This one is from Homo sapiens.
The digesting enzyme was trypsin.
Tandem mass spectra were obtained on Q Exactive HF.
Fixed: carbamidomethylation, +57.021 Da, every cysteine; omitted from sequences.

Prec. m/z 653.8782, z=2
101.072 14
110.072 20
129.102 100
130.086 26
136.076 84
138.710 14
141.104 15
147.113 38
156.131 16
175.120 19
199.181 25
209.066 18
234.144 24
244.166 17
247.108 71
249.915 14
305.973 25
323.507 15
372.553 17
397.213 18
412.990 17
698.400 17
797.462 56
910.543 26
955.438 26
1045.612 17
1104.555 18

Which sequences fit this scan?
TRNNVLVLYSK (high)

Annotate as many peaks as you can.
147.113 y_1, 234.144 y_2, 397.213 y_3, 698.400 b_6, 797.462 b_7, 910.543 b_8, 129.102 y_1-H2O, 130.086 y_1-NH3, 136.076 immonium Y

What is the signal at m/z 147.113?
The ion y_1 gives the peak at m/z 147.113; it corresponds to the last residue (K), charge 1+.

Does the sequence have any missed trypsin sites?
No cut occurred after R2, so the count is 1.